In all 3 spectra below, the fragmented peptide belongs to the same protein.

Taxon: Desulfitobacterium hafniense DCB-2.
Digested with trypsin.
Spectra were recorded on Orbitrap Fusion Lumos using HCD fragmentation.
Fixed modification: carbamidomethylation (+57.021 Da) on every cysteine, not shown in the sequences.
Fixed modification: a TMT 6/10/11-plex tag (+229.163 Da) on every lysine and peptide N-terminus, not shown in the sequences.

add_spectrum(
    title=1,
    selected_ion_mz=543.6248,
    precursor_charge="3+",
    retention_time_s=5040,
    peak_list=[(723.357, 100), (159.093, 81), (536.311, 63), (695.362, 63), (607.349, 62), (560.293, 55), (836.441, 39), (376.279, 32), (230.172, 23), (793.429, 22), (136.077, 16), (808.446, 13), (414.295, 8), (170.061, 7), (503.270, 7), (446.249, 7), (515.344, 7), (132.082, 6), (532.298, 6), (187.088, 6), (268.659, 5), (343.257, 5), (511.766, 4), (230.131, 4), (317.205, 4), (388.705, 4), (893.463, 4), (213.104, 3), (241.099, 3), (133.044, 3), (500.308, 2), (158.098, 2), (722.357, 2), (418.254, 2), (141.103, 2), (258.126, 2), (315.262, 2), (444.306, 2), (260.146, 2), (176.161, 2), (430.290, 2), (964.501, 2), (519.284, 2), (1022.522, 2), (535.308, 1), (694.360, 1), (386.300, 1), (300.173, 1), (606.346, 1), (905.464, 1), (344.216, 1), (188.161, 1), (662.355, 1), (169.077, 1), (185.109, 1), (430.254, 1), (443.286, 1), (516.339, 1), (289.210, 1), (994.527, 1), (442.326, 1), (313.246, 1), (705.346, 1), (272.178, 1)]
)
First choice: SEGGYIWACK [very high]
Assignments:
376.279  y1
536.311  y2
268.659  y2^2
607.349  y3
793.429  y4
317.205  b1
446.249  b2
503.270  b3
560.293  b4
723.357  b5
836.441  b6
1022.522  b7
519.284  y2-17
260.146  y2-17^2
388.705  y4-17^2
705.346  b5-18
289.210  a1
418.254  a2
532.298  a4
695.362  a5
808.446  a6
994.527  a7
230.131  WA-28 internal
258.126  WA internal
272.178  IW-28 internal
300.173  IW internal
133.044  immonium C(cam)
136.077  immonium Y
159.093  immonium W
230.172  cleaved tag

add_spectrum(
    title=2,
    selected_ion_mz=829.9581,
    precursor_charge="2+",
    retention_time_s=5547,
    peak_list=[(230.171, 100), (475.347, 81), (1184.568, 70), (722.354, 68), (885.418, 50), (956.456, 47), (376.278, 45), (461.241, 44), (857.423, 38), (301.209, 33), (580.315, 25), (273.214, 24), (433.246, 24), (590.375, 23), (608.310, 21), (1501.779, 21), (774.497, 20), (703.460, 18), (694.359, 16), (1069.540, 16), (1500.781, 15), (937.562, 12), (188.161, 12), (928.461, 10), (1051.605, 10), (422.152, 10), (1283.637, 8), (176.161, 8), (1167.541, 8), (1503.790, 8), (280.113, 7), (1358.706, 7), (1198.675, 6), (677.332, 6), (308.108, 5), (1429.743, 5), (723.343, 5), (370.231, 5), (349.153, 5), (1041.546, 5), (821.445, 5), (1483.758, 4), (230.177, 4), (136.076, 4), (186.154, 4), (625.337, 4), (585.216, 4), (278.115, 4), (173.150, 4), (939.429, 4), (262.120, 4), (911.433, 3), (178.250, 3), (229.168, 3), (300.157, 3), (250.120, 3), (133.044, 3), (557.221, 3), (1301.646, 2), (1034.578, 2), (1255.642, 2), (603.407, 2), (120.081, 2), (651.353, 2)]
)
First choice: ACFNYALDVK [very high]
Assignments:
376.278  y1
475.347  y2
590.375  y3
703.460  y4
774.497  y5
937.562  y6
1051.605  y7
1198.675  y8
1358.706  y9
301.209  b1
461.241  b2
608.310  b3
722.354  b4
885.418  b5
956.456  b6
1069.540  b7
1184.568  b8
1283.637  b9
1034.578  y7-17
939.429  b6-17
1167.541  b8-17
273.214  a1
433.246  a2
580.315  a3
694.359  a4
857.423  a5
928.461  a6
1041.546  a7
1255.642  a9
821.445  precursor-17^2
250.120  NY-28 internal
262.120  FN internal
278.115  NY internal
280.113  CF-28 internal
300.157  ALD internal
308.108  CF internal
349.153  NYA internal
422.152  CFN internal
585.216  CFNY internal
120.081  immonium F
133.044  immonium C(cam)
136.076  immonium Y
230.171  cleaved tag

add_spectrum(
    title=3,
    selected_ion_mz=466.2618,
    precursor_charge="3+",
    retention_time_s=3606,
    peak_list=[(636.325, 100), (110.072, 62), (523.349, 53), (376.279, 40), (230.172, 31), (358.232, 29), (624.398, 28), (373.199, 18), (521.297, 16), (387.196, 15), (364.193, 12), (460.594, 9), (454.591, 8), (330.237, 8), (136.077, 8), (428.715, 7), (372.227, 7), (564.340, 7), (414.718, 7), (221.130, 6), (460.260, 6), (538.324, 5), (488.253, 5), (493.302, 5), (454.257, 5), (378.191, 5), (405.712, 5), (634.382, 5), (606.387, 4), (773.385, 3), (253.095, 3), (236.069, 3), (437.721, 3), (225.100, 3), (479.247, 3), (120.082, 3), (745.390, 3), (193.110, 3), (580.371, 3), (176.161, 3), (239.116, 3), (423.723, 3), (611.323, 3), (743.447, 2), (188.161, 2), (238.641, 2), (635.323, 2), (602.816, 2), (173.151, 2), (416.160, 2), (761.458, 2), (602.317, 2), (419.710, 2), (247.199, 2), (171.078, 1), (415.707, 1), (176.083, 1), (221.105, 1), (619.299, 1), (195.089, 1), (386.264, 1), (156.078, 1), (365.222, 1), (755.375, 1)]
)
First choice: QYDHTFK [very high]
Assignments:
376.279  y1
523.349  y2
624.398  y3
761.458  y4
358.232  b1
521.297  b2
636.325  b3
773.385  b4
387.196  b4^2
437.721  b5^2
606.387  y3-18
743.447  y4-18
372.227  y4-18^2
619.299  b3-17
755.375  b4-18
378.191  b4-18^2
428.715  b5-18^2
330.237  a1
493.302  a2
745.390  a4
460.260  precursor-18^3
221.105  HT-18 internal
225.100  DH-28 internal
239.116  HT internal
253.095  DH internal
416.160  YDH internal
110.072  immonium H
120.082  immonium F
136.077  immonium Y
230.172  cleaved tag
460.594  precursor-18^3 M+1

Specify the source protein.
Isocitrate dehydrogenase [NADP] (Dhaf_1523, B8FP50).

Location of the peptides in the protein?
ACFNYALDVK (193-202), QYDHTFK (216-222), SEGGYIWACK (259-268).

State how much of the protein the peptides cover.
27 of 403 residues, which is 7%.